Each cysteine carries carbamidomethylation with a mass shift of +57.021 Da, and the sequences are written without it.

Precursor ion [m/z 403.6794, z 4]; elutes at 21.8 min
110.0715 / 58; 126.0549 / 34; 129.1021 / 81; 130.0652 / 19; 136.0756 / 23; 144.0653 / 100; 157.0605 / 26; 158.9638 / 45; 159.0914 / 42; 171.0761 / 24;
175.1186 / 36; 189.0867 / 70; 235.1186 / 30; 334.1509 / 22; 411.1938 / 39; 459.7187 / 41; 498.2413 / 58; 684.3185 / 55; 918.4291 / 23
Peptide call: DTSDM[Oxidation]KPHWGHER 90%
PTMs: oxidation on M5
Formula: C67H98N22O23S
Monoisotopic mass: 1610.6896 Da
Precursor mass error: -0.7 ppm
Taxon: Mus musculus
Order not shown by the fragments: D1-K6, G10-E12
Fragment assignments:
110.0715 / 58 imm H; 126.0549 / 34 none; 129.1021 / 81 none; 130.0652 / 19 none; 136.0756 / 23 none; 144.0653 / 100 none; 157.0605 / 26 none; 158.9638 / 45 none; 159.0914 / 42 imm W; 171.0761 / 24 none;
175.1186 / 36 y1; 189.0867 / 70 a2; 235.1186 / 30 internal-PH; 334.1509 / 22 y5-NH3^2+; 411.1938 / 39 y6^2+; 459.7187 / 41 y7^2+; 498.2413 / 58 y4; 684.3185 / 55 y5; 918.4291 / 23 y7

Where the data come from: The sample comes from Mus musculus. Recorded for this sample: strain: CD1; material: plasma; extract: heparin-bound fraction; health: normal pancreas. The proteins were cleaved with trypsin. Instrument for these spectra: Q Exactive.